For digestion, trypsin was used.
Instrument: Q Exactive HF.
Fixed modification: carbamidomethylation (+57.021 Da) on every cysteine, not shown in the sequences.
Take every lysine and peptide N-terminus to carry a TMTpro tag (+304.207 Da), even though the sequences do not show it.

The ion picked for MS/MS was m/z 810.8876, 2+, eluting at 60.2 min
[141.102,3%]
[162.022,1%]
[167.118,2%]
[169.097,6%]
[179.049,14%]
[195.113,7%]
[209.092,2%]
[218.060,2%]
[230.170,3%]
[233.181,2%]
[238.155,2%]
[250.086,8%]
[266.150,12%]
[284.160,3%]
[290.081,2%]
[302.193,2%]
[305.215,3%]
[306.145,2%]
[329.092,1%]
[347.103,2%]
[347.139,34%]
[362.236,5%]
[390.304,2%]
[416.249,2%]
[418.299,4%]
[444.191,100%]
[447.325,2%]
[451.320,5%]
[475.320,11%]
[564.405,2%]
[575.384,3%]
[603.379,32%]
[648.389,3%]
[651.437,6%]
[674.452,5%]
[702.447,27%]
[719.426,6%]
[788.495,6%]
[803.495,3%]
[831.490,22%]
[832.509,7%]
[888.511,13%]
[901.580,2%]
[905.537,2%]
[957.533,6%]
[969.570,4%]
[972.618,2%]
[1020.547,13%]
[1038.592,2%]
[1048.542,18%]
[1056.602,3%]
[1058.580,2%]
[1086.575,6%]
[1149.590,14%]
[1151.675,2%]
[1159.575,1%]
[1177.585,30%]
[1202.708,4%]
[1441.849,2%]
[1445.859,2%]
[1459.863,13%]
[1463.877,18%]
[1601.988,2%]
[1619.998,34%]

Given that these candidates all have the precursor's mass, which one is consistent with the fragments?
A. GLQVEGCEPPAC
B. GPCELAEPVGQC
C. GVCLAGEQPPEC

Final answer: A, GLQVEGCEPPAC.

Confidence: secure, 99%
Interpreted peaks:
* 141.102 = int PA-CO
* 167.118 = int PP-CO
* 169.097 = int PA
* 179.049 = y1
* 195.113 = int PP
* 218.060 = int GC
* 250.086 = y2
* 266.150 = int PPA
* 290.081 = int CE
* 305.215 = tag ion
* 329.092 = int EGC-H2O
* 347.103 = int EGC
* 347.139 = y3
* 362.236 = b1
* 444.191 = y4
* 447.325 = a2
* 475.320 = b2
* 575.384 = a3
* 603.379 = b3
* 674.452 = a4
* 702.447 = b4
* 803.495 = a5
* 831.490 = b5
* 888.511 = b6
* 1020.547 = a7
* 1048.542 = b7
* 1149.590 = a8
* 1159.575 = b8-H2O
* 1177.585 = b8